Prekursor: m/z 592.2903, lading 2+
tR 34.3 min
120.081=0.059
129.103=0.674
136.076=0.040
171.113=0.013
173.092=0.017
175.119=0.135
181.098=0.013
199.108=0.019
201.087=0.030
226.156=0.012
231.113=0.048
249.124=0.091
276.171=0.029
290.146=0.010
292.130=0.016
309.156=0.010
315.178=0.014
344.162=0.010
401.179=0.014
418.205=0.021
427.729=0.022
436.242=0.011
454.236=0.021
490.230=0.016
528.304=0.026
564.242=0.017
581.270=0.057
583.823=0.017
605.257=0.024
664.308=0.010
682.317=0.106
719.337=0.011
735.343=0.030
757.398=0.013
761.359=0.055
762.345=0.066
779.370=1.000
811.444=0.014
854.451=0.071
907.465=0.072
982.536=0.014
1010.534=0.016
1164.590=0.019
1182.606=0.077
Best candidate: EFKPTYQDR
Confidence in the match: almost certain, 99%
Could also be: none
Calculated monoisotopic mass: 1182.5669 Da
Protein: Sodium/potassium-transporting ATPase subunit beta-1 (ATP1B1, P05026)
Protein positions: 63-71
Taxon: Homo sapiens
Observed mass: 1182.566 Da
Order not fixed by the main ion series: E1-F2
Fragment annotation:
120.081=0.059 (imm F)
129.103=0.674 (unassigned)
136.076=0.040 (imm Y)
171.113=0.013 (internal PT-28)
173.092=0.017 (unassigned)
175.119=0.135 (y1)
181.098=0.013 (internal PT-18)
199.108=0.019 (internal PT)
201.087=0.030 (unassigned)
226.156=0.012 (internal KP)
231.113=0.048 (unassigned)
249.124=0.091 (a2)
276.171=0.029 (internal FK)
290.146=0.010 (y2)
292.130=0.016 (internal YQ)
309.156=0.010 (unassigned)
315.178=0.014 (unassigned)
344.162=0.010 (unassigned)
401.179=0.014 (y3-17)
418.205=0.021 (y3)
427.729=0.022 (unassigned)
436.242=0.011 (unassigned)
454.236=0.021 (y7^2)
490.230=0.016 (internal PTYQ)
528.304=0.026 (unassigned)
564.242=0.017 (y4-17)
581.270=0.057 (y4)
583.823=0.017 (unassigned)
605.257=0.024 (internal PTYQD)
664.308=0.010 (y5-18)
682.317=0.106 (y5)
719.337=0.011 (unassigned)
735.343=0.030 (unassigned)
757.398=0.013 (unassigned)
761.359=0.055 (y6-18)
762.345=0.066 (y6-17)
779.370=1.000 (y6)
811.444=0.014 (unassigned)
854.451=0.071 (unassigned)
907.465=0.072 (y7)
982.536=0.014 (unassigned)
1010.534=0.016 (unassigned)
1164.590=0.019 (unassigned)
1182.606=0.077 (unassigned)

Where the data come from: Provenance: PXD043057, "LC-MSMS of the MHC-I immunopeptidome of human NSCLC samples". Material from Homo sapiens was analysed. Sample conditions: material: lung tumor tissue; clinical group: non-small cell lung carcinoma; extract: MHC class I immunoprecipitation (W6/32), eluted peptides. No digest: the peptides were measured without adding a protease. The data come from orbitrap.